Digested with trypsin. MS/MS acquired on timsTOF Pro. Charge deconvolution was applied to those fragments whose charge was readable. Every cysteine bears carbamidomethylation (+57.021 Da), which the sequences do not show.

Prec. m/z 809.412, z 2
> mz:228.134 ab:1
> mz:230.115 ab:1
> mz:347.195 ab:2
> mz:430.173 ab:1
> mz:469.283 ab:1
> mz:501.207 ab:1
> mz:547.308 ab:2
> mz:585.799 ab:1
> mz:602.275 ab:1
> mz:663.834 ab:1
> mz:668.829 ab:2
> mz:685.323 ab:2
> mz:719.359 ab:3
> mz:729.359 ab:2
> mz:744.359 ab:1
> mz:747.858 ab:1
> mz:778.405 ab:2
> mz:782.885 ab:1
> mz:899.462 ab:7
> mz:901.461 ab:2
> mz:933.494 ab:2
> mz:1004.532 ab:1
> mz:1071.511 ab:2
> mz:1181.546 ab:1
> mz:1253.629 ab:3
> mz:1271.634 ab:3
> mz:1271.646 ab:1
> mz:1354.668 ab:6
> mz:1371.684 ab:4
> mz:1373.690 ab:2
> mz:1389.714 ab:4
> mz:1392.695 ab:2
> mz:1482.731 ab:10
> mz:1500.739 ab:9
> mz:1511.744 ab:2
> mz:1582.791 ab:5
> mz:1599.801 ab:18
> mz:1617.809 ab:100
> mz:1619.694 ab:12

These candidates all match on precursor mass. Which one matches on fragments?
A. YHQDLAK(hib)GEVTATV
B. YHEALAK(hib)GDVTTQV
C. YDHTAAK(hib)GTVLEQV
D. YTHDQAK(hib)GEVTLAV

B; YHEALAK(hib)GDVTTQV. Matched fragment ions of the b and y series: 1 for A, 13 for B, 1 for C and 1 for D.

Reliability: good
Explained peaks: y3 +TQV 347.195, y5 +VT 547.308, y7 +GD 719.359, y8 +K(hib) 933.494, y9 +A 1004.532, b3 +YHE 430.173, b4 +A 501.207, b6 +LA 685.323, b7 +K(hib) 899.462, b9 +GD 1071.511, b10^2+ +V 585.799, b11 +T 1271.634, b13 +TQ 1500.739, y2-H2O 228.134, b11-H2O 1253.629, b12-H2O 1354.668, b13-H2O 1482.731, prec 1617.809